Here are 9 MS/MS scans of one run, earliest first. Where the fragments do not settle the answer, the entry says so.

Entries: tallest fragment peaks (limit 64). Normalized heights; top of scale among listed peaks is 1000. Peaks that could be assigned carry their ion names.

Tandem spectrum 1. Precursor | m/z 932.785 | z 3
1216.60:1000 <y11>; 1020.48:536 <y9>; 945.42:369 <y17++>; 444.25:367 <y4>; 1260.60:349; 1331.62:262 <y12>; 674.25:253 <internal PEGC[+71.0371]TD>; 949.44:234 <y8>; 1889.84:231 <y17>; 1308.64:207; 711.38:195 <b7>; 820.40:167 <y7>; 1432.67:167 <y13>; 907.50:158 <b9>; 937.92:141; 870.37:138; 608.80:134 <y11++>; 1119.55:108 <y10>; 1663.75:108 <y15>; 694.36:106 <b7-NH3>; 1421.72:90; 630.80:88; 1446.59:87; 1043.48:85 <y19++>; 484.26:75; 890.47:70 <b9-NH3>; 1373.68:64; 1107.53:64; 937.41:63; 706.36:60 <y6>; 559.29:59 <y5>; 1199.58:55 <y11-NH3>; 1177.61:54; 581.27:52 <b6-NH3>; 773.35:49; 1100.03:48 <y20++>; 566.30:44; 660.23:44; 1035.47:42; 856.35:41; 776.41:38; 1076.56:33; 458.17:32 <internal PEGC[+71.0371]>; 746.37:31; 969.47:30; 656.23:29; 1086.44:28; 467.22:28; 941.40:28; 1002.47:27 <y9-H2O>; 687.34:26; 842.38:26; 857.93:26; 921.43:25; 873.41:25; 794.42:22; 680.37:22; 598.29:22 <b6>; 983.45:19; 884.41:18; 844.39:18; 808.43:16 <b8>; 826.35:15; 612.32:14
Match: GAQQVNLPVPEGC[+71.0371]TDPVAENFDPTAR
Est. probability: 70%
Next best: n/a

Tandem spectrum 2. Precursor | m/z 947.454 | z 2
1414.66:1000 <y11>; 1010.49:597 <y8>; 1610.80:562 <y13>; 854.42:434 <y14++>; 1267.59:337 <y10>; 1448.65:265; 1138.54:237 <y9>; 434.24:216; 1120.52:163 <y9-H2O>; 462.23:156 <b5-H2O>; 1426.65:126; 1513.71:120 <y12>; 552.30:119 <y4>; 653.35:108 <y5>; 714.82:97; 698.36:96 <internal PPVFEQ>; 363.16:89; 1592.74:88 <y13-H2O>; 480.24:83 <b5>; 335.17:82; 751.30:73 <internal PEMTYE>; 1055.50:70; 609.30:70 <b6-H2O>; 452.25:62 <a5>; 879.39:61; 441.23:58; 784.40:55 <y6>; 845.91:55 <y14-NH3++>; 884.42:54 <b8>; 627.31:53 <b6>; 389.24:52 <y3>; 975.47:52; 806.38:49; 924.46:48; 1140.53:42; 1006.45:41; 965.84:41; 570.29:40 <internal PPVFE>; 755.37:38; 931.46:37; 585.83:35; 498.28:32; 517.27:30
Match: EGPPVFEQPEMTYEKL
Est. probability: 99%
Next best: n/a
Molecular formula: C86H128N18O28S
Share of listed intensity explained: 75%
Backbone bonds with an ion: 11 of 15

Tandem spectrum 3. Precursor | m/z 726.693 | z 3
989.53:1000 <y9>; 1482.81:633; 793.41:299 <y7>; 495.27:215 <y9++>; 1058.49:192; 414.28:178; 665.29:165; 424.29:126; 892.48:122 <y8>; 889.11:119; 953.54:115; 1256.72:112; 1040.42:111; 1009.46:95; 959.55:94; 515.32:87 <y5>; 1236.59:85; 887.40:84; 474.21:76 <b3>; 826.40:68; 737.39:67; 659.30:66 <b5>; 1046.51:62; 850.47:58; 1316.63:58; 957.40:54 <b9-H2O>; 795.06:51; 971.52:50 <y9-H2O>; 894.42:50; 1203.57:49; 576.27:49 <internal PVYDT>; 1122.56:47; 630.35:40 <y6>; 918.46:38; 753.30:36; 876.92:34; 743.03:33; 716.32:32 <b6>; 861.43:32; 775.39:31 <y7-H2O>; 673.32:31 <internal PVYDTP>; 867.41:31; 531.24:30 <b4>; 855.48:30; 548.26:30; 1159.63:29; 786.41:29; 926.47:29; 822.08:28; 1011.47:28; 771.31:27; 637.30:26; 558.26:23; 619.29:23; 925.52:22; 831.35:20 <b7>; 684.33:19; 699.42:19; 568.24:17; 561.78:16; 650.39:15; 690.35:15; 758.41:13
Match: C[+71.0371]IWGQGDGSTIPVYDTPIGK
Est. probability: 70%
Next best: n/a

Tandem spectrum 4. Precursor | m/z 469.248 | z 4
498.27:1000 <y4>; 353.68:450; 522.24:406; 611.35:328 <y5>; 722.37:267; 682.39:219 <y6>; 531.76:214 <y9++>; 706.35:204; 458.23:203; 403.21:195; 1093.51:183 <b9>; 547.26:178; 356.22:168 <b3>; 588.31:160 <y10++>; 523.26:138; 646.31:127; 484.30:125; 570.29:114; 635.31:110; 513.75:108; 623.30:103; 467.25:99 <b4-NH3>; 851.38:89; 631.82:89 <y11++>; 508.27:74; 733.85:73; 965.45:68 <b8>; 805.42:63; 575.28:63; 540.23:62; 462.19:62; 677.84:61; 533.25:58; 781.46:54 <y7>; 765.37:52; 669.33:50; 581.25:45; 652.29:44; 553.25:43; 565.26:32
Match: LELQQSLEQVALPEPR plus an aluminium ion in place of three protons (+23.958 Da), site not determined
Est. probability: 90%
Next best: n/a

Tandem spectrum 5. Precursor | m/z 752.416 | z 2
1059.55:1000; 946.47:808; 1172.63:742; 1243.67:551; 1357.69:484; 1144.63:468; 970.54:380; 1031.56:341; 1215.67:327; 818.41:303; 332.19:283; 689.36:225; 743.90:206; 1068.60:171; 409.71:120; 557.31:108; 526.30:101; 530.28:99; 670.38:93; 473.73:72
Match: not identified

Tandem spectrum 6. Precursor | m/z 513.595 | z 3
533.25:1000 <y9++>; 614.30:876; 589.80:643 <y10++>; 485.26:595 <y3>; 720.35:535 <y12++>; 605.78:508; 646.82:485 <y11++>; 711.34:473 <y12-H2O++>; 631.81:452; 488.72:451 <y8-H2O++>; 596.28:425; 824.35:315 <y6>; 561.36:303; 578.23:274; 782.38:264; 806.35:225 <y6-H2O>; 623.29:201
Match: VFNLAGLSVEYFR and an aluminium ion in place of three protons (+23.958 Da), position not fixed by the fragments
Est. probability: 90%
Next best: n/a

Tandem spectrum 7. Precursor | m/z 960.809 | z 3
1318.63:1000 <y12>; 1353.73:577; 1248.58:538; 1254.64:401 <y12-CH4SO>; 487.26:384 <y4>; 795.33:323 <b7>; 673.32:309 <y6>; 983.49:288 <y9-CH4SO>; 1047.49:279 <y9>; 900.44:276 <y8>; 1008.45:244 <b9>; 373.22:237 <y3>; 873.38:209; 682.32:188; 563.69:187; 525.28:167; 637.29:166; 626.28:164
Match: FGETQMTVNNQIVVGTLM[+15.9949]NLADNPTR via the M+1 peak
Est. probability: 90%
Next best: n/a
Molecular formula: C121H199N35O42S2
Share of listed intensity explained: 63%
Backbone bonds with an ion: 8 of 25

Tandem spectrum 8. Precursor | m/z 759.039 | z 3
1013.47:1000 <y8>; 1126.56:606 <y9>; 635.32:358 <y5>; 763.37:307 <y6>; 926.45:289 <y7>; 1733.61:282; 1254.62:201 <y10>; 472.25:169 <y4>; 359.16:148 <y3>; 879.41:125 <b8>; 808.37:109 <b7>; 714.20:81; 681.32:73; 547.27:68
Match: YTDESLVAAAQLSYQYISD[-18.0106]R
Est. probability: 75%
Next best: YTDESLVAAAQLSYQYIS[-18.0106]DR [15%]
The site of the modification is ambiguous.
Protein match: Chaperone protein ClpC1, chloroplastic (CLPC1, Q9FI56)

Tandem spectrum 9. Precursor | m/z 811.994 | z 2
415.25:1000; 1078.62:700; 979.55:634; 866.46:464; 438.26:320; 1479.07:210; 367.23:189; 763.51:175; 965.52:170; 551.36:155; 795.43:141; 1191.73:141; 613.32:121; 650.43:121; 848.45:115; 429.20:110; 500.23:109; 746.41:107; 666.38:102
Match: no reliable match

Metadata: Sample organism: Arabidopsis thaliana. Digestion: trypsin. The mass spectrometer was Q Exactive.